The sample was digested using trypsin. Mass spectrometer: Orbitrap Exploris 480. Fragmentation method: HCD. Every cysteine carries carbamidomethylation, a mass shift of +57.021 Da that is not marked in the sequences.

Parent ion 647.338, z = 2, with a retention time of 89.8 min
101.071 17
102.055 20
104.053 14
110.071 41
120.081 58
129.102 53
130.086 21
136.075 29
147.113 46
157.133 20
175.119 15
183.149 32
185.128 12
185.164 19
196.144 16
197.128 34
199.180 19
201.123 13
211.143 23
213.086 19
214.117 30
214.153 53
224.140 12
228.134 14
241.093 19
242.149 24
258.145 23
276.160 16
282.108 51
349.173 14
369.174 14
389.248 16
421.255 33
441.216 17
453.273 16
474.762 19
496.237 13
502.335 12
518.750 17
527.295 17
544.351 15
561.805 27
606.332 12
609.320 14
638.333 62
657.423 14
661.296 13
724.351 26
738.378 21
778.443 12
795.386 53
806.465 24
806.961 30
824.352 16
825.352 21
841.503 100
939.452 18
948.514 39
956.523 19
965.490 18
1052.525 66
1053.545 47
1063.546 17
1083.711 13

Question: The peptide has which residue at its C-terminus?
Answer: K, that is, lysine.

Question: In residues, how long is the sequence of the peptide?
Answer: 12 residues long.

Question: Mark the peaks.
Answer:
101.07 a1
120.08 Imm-F
129.10 y1-H2O
130.09 y1-NH3
147.11 y1
214.15 a2
224.14 b2-H2O
242.15 b2
258.15 int(ISG)
349.17 y3
369.17 b4-NH3
496.24 y4
609.32 y5
638.33 p-H2O²⁺
724.35 y6
795.39 y7
965.49 y9
1052.53 y10

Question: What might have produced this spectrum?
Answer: QISGLADLFSDK
Probability correct: 99%
Next best: none in contention
Another precursor seems to contribute: MTDPIADYLTR, charge 2, m/z 648.32; its peaks: y1 175.12, y3 389.25, y6 738.38, y8 948.51, y9 1063.55